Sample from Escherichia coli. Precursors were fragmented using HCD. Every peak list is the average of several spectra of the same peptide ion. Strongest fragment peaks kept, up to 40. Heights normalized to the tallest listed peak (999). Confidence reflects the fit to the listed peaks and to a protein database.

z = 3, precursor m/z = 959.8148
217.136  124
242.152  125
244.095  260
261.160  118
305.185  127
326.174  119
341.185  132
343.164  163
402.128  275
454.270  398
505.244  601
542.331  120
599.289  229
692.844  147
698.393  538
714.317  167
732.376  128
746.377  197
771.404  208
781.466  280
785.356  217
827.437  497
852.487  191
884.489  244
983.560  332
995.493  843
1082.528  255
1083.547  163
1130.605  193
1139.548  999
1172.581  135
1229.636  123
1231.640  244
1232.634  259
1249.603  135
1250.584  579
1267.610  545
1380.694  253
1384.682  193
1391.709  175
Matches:
1. NEVKNSVLVDNGDLIQGSPLADYMSAK: 0.99
Modified residues: none; Bond coverage: 15 of 26; Organism: Escherichia coli
Peak annotations: {"242.15": "int(IQ)", "244.10": "b2", "305.19": "y3", "343.16": "b3", "402.13": "int(DNGD)", "599.29": "y5", "692.84": "b13++", "714.32": "y6", "771.40": "b7", "785.36": "y7", "884.49": "b8", "983.56": "b9", "995.49": "y9", "1082.53": "y10", "1083.55": "y10 isotope", "1139.55": "y11", "1249.60": "y12-H2O", "1250.58": "y12-NH3", "1267.61": "y12", "1380.69": "y13", "1384.68": "b13"}